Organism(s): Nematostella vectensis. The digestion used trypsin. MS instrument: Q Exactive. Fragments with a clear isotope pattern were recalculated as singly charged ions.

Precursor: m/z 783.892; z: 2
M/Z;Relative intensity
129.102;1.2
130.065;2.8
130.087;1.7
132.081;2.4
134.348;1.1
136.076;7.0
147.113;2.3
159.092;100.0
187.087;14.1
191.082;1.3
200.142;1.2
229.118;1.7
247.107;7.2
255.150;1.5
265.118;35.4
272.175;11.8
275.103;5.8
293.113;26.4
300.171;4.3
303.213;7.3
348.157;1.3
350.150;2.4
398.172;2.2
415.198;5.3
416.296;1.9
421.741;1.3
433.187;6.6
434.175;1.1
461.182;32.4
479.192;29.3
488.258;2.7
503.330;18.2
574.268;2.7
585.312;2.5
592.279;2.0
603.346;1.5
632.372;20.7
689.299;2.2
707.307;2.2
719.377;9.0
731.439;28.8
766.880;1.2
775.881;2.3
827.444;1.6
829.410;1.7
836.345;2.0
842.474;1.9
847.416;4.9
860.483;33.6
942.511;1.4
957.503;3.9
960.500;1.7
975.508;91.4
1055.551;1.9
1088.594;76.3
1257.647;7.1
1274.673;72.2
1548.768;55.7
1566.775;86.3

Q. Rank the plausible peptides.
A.
#1 EYWLDEVESLRK | 0.99

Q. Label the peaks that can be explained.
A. 129.102 [y1-H2O+], 130.087 [y1-NH3+], 136.076 [imm. Y], 147.113 [y1+], 159.092 [imm. W], 229.118 [int LD], 265.118 [a2+], 272.175 [int WL-CO], 275.103 [b2-H2O+], 293.113 [b2+], 300.171 [int WL], 303.213 [y2+], 350.150 [int YW], 415.198 [int WLD], 416.296 [y3+], 421.741 [y7-H2O++], 461.182 [b3-H2O+], 479.192 [b3+], 488.258 [y8++], 503.330 [y4+], 574.268 [b4-H2O+], 592.279 [b4+], 632.372 [y5+], 689.299 [b5-H2O+], 707.307 [b5+], 719.377 [y11++], 731.439 [y6+], 836.345 [b6+], 842.474 [y7-H2O+], 860.483 [y7+], 957.503 [y8-H2O+], 975.508 [y8+], 1088.594 [y9+], 1257.647 [y10-NH3+], 1274.673 [y10+], 1566.775 [precursor+]

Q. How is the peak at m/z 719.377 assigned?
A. m/z 719.377: y11++, the last 11 residues (YWLDEVESLRK), charge 2+.

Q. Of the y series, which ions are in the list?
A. y1, y2, y3, y4, y5, y6, y7, y8, y9, y10 and y11.